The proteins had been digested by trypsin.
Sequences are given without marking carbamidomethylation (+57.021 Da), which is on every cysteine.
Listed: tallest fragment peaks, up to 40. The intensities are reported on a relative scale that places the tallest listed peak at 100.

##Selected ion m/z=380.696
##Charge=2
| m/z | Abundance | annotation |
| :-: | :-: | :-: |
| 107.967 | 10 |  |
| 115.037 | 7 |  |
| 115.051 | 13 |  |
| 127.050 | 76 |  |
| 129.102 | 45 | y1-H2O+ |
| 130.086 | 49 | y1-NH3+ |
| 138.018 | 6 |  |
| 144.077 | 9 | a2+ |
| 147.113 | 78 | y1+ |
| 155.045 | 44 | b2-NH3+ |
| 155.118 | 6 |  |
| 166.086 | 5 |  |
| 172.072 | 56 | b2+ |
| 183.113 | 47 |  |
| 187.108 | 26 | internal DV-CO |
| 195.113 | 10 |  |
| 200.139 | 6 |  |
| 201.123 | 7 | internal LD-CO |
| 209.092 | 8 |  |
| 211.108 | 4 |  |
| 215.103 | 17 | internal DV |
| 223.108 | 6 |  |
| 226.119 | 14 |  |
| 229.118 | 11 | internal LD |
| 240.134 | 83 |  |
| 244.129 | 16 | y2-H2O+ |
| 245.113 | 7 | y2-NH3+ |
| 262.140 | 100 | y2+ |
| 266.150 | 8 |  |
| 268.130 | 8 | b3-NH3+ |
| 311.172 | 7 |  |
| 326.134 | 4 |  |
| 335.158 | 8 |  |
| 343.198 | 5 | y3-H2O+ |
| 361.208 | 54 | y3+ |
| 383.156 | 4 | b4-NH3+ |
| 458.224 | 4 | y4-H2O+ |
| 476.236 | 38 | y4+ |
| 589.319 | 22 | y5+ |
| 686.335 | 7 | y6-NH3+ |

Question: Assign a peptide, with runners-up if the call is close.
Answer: GNLDVDK
Posterior probability: 99%

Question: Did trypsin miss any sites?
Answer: None.

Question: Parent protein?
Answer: Lipocalin/cytosolic fatty-acid binding domain-containing protein (Mup5, A0A8I6AJN1), residues 55 to 61 (shared; other genes: 14).

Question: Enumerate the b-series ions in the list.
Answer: b2.